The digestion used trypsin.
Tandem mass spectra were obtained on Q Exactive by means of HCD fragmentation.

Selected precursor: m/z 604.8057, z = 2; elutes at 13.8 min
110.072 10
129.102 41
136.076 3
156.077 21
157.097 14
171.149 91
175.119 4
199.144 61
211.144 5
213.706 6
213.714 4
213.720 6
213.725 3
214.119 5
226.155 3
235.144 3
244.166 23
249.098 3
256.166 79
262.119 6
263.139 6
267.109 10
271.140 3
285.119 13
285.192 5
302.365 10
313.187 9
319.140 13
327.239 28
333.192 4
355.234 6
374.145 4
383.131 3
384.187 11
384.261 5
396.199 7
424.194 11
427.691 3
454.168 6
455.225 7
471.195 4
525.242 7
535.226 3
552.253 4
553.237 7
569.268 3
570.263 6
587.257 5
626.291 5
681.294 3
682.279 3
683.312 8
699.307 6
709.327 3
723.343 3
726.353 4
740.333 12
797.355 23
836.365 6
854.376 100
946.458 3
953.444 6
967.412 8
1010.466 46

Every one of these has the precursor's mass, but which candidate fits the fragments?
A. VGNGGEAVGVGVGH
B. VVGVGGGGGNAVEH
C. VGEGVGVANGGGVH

(B)
Tally of matched b and y ions: 3 for A, 16 for B and 3 for C.

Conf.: near certain, 99%
Marked peaks:
| m/z | ion |
|---|---|
| 110.072 | immonium H |
| 129.102 | internal VG-CO |
| 156.077 | y1 |
| 157.097 | internal VG |
| 171.149 | a2 |
| 199.144 | b2 |
| 214.119 | internal GVG |
| 256.166 | b3 |
| 267.109 | y2-H2O |
| 271.140 | internal GVGG |
| 285.119 | y2 |
| 313.187 | internal VGVG |
| 327.239 | a4 |
| 355.234 | b4 |
| 384.187 | y3 |
| 427.691 | y10++ |
| 455.225 | y4 |
| 569.268 | y5 |
| 626.291 | y6 |
| 683.312 | y7 |
| 740.333 | y8 |
| 797.355 | y9 |
| 836.365 | y10-H2O |
| 854.376 | y10 |
| 953.444 | y11 |
| 1010.466 | y12 |